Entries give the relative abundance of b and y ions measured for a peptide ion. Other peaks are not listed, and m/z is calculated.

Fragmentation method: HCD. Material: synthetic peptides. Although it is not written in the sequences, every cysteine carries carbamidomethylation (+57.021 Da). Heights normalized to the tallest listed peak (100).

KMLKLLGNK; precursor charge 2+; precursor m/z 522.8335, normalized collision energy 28
{147.113, 43} <y1>
{260.143, 8} <b2>
{261.156, 6} <y2>
{318.177, 18} <y3>
{373.227, 12} <b3>
{393.266, 4} <y7 2+>
{431.261, 19} <y4>
{449.781, 4} <b8 2+>
{458.786, 35} <y8 2+>
{501.322, 9} <b4>
{544.345, 26} <y5>
{614.406, 5} <b5>
{672.440, 29} <y6>
{727.490, 8} <b6>
{784.511, 5} <b7>
{785.524, 86} <y7>
{898.554, 28} <b8>
{916.565, 100} <y8>

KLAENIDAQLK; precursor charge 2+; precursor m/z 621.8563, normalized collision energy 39
{147.113, 88} <y1>
{242.186, 43} <b2>
{260.197, 73} <y2>
{388.255, 27} <y3>
{442.266, 19} <b4>
{459.293, 100} <y4>
{556.309, 22} <b5>
{574.320, 65} <y5>
{669.393, 27} <b6>
{687.404, 26} <y6>
{784.420, 72} <b7>
{801.446, 30} <y7>
{855.457, 38} <b8>
{930.489, 23} <y8>
{983.516, 20} <b9>
{1001.526, 81} <y9>
{1114.610, 32} <y10>

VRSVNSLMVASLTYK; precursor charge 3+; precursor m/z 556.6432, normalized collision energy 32
{147.113, 27} <y1>
{278.664, 3} <b5 2+>
{310.176, 17} <y2>
{322.180, 13} <b6 2+>
{378.722, 7} <b7 2+>
{391.226, 2} <y7 2+>
{411.224, 22} <y3>
{442.277, 5} <b4>
{444.242, 4} <b8 2+>
{456.747, 2} <y8 2+>
{493.776, 2} <b9 2+>
{513.289, 2} <y9 2+>
{524.308, 11} <y4>
{529.295, 4} <b10 2+>
{611.340, 42} <y5>
{629.353, 2} <b12 2+>
{643.352, 98} <b6>
{682.377, 100} <y6>
{756.436, 81} <b7>
{761.408, 2} <b14 2+>
{781.445, 78} <y7>
{887.477, 52} <b8>
{912.486, 66} <y8>
{986.545, 3} <b9>
{1025.570, 2} <y9>